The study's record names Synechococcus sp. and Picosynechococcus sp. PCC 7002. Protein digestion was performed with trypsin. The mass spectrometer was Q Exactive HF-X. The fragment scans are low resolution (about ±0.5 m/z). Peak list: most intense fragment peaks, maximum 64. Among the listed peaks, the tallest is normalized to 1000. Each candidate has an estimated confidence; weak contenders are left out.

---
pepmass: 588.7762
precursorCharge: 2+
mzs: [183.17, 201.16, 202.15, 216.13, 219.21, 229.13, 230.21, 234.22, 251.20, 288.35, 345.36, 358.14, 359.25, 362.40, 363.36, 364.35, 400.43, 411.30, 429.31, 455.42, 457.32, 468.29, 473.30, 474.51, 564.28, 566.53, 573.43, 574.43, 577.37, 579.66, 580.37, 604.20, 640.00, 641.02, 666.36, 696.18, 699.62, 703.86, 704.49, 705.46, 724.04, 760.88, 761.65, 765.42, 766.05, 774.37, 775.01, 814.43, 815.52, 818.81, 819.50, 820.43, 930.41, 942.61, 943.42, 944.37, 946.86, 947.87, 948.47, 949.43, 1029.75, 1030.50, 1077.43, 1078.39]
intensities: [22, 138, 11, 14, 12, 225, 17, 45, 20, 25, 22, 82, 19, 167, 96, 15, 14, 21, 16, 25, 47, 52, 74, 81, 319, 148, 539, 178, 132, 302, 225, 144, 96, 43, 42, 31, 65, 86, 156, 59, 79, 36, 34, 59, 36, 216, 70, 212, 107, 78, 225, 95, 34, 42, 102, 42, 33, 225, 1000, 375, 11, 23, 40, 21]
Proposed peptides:
1) VEEDMPIESK (high, 99%)
Modifications: none | Elemental formula: C49H81N11O20S | Precursor error: -0.1 ppm | Cleavages seen: 8 of 9 | From protein: Protein translocase subunit SecA (secA, B1XL02) | Location: 708-717
Peak labels: 948.47 is y8, 573.43 is y5, 949.43 is y8+i, 579.66 is precursor-H2O^2, 819.50 is y7, 229.13 is b2, 814.43 is b7, 574.43 is y5+i, 704.49 is y6, 604.20 is b5, 201.16 is a2, 815.52 is b7+i, 943.42 is b8, 820.43 is y7+i, 358.14 is b3, 473.30 is b4, 705.46 is y6+i, 234.22 is y2, 944.37 is b8+i, 1077.43 is y9, 930.41 is y8-H2O, 455.42 is b4-H2O, 1030.50 is b9, 345.36 is y3-H2O, 1078.39 is y9+i, 359.25 is b3+i